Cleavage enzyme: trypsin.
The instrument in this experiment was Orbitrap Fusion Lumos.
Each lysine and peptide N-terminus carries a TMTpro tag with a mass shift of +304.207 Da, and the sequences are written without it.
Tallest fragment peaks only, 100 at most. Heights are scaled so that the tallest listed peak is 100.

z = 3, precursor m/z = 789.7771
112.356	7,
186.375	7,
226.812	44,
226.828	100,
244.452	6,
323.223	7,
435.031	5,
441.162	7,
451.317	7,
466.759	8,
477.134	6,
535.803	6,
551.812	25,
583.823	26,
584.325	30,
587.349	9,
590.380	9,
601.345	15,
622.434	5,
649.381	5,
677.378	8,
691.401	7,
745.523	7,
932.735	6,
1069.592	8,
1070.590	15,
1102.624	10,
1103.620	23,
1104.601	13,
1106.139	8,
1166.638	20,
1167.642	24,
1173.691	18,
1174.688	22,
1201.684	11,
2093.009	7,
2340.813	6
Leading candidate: RAEAEALGVPPDLIEDVLR (60%)
Precursor neutral mass: 2366.309 Da
Assignments: 1069.592 -> y9 | 1166.638 -> y10 +P | 583.823 -> y10²⁺ | 466.759 -> b6²⁺ | 1102.624 -> b8 +LG | 551.812 -> b8²⁺ | 1201.684 -> b9 +V | 601.345 -> b9²⁺ | 1173.691 -> a9 | 584.325 -> y10²⁺+i | 1167.642 -> y10+i | 1174.688 -> a9+i